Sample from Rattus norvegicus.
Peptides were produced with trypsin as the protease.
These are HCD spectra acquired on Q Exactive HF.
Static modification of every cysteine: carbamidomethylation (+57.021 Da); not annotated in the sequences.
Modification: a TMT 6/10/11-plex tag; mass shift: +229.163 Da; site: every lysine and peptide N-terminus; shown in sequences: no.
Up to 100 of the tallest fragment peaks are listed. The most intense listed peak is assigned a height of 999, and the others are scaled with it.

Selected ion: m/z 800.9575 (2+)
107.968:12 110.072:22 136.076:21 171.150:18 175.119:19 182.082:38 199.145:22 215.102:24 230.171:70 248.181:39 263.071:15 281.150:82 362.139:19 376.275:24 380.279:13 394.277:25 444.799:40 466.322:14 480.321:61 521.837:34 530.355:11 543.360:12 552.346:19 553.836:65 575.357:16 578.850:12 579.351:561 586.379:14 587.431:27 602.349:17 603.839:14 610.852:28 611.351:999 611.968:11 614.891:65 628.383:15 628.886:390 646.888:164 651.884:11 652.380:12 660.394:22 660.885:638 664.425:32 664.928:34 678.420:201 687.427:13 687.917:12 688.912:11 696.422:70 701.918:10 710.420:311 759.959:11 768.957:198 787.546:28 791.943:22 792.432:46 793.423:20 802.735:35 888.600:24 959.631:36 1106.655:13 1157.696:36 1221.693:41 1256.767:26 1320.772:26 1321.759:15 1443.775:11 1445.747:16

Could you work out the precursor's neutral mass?
1599.900 Da, i.e. (m/z − 1.00728) × 2.

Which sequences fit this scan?
KTVTAM[Oxidation]DVVY (99%)

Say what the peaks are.
136.08	imm. Y
171.15	internal VV-CO
182.08	y(1)
199.15	internal VV
215.10	internal DV
230.17	whole tag
263.07	internal M[Oxidation]D
281.15	y(2)
362.14	internal M[Oxidation]DV
480.32	b(5)(2+)
553.84	b(6)(2+)
587.43	b(1)
602.35	b(7)-H2O(2+)
611.35	b(7)(2+)
651.88	b(8)-H2O(2+)
652.38	b(8)-H2O(2+) M+1
660.89	b(8)(2+)
710.42	b(9)(2+)
768.96	p-CH4SO(2+)
787.55	b(3)
888.60	b(4)
959.63	b(5)
1157.70	b(7)-CH4SO
1221.69	b(7)
1256.77	b(8)-CH4SO
1320.77	b(8)

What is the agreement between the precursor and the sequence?
Expected m/z 800.9547; deviation +3.5 ppm.

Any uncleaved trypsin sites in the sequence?
Missed cleavages: 1; C-terminal to K1.